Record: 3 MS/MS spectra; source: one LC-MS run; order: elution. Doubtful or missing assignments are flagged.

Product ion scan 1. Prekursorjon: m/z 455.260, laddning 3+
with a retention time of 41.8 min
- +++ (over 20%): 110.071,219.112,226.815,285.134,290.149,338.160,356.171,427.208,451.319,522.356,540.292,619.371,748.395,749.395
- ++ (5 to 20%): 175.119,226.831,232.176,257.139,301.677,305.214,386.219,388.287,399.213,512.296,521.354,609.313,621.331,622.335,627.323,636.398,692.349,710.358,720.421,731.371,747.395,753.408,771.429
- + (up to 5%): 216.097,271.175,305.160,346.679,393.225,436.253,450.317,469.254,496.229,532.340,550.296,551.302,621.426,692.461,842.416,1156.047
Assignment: HFAALSTNAK(+304.21)
Match probability: 99%
Theoretical neutral mass: 1362.7580 Da
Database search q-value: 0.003
Fragment annotation: y1 (451.319); y2 (522.356); y3 (636.398); b2 (285.134); b3 (356.171); b4 (427.208); b5 (540.292); b6 (627.323); b8 (842.416); y3-NH3 (619.371); y4-NH3 (720.421); b3-H2O (338.160); b6-H2O (609.313); b6-H2O 2+ (305.160); b7-H2O (710.358); a2 (257.139); a4 (399.213); a5 (512.296); int TN (216.097); int FA (219.112); int FAA (290.149); imm(H) (110.071); intact tag (305.214)

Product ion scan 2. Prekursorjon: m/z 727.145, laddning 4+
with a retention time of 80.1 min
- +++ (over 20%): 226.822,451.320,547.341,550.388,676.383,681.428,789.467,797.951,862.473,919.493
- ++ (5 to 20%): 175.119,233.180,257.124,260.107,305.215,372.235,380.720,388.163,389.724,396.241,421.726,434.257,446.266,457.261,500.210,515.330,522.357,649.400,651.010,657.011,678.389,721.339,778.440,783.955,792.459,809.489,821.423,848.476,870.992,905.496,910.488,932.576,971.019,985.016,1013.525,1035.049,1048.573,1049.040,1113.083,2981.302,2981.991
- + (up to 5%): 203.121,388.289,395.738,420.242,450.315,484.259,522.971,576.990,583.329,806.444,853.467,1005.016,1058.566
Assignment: (+304.21)-EIELED(-18.01)K(+304.21)FENMGAQMVK(+304.21)
Match probability: 60%
Runners-up: (+304.21)-EIELE(-18.01)DK(+304.21)FENMGAQMVK(+304.21) (25%)
Positional isomers that this scan does not fully resolve.
Fragment annotation, taking the likeliest candidate: y1 (451.320); y2 (550.388); y3 (681.428); y4 (809.489); b1 (434.257); b2 (547.341); b3 (676.383); b4 (789.467); b8 2+ (797.951); b9 2+ (862.473); b10 2+ (919.493); b11 2+ (985.016); b12 2+ (1013.525); b13 2+ (1049.040); y4-NH3 (792.459); b9-H2O 2+ (853.467); b10-H2O 2+ (910.488); b12-NH3 2+ (1005.016); int GAQ (257.124); int QM (260.107); int MGAQ (388.163); intact tag (305.215)

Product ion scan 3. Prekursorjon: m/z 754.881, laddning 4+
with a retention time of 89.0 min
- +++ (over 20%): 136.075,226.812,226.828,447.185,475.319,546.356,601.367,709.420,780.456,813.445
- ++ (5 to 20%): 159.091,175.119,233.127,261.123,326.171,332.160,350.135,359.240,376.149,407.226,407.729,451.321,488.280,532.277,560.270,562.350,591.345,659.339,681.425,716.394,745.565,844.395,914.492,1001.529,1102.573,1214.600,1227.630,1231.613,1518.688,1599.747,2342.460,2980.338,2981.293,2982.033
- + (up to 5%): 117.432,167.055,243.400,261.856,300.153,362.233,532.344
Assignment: (+304.21)-GLAYAPYADLVWC(+57.02)ETSTPDLELAR picked at isotope +1
Match probability: 99%
Theoretical neutral mass: 3014.5020 Da
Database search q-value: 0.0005
Fragment annotation: y1 (175.119); y3 (359.240); y4 (488.280); y5 (601.367); y6 (716.394); y7 (813.445); y7 2+ (407.226); y8 (914.492); y9 (1001.529); y10 (1102.573); y11 (1231.613); b1 (362.233); b2 (475.319); b3 (546.356); b4 (709.420); b5 (780.456); a4 (681.425); int PY-CO (233.127); int PY (261.123); int ADL (300.153); int PDL (326.171); int YAP (332.160); int YAD (350.135); int PYAD (447.185); int PYADL (560.270); int PYADLV (659.339); imm(Y) (136.075); imm(W) (159.091); y7 2+ iso1 (407.729)

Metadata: Proteins were digested with trypsin. The spectra were recorded on Orbitrap Fusion Lumos.